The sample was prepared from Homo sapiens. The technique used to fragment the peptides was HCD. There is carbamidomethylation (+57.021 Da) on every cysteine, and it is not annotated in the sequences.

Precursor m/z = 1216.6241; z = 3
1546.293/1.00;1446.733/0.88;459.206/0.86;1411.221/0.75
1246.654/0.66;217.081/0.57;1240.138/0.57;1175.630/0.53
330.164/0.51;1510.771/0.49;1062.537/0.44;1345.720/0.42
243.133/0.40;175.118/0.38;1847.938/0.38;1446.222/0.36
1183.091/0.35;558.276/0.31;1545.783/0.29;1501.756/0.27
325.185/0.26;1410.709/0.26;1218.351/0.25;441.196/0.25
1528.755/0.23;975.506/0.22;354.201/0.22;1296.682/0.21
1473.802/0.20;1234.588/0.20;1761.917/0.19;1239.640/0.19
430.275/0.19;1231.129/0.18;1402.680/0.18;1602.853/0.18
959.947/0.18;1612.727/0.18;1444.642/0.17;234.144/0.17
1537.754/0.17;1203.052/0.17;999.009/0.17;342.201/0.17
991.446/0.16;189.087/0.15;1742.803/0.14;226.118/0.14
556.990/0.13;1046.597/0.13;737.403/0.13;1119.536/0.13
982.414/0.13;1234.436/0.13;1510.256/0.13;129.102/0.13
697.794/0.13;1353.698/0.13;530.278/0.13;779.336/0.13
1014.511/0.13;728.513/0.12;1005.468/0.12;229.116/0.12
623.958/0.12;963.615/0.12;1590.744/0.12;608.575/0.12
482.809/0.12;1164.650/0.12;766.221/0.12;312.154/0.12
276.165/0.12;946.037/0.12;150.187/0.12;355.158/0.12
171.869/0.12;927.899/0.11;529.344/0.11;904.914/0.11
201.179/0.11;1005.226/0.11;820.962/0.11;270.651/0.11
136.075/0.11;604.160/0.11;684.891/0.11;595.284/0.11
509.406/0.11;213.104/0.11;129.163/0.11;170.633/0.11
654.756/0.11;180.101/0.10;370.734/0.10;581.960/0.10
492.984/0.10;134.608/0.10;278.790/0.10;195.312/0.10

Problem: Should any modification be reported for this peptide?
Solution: No.

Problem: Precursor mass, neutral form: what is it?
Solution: The expression (m/z − 1.00728) × 3 evaluates to 3646.850 Da.

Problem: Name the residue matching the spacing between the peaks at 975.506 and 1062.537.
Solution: The residue mass of serine (S) is 87.032, which matches the gap of 87.031.

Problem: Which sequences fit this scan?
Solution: SEIEVAQANDIISSTEISSAEKVALSSETEVALAR
Estimated confidence: 0.99

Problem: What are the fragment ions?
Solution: 175.118 is y1; 430.275 is y4; 529.344 is y5; 975.506 is y9; 1062.537 is y10; 1175.630 is y11; 1246.654 is y12; 1345.720 is y13; 1473.802 is y14; 737.403 is y14^2+; 1602.853 is y15; 1847.938 is y18; 1183.091 is y23^2+; 1239.640 is y24^2+; 1353.698 is y26^2+; 1410.709 is y27^2+; 1446.222 is y28^2+; 1510.256 is y29^2+; 1545.783 is y30^2+; 217.081 is b2; 330.164 is b3; 459.206 is b4; 558.276 is b5; 1231.129 is y24-17^2+; 1501.756 is y29-17^2+; 312.154 is b3-18; 441.196 is b4-18; 189.087 is a2; 530.278 is a5; 229.116 is int. EV; 243.133 is int. EI; 342.201 is int. IEV; 1411.221 is y27^2+ 13C; 1446.733 is y28^2+ 13C; 1546.293 is y30^2+ 13C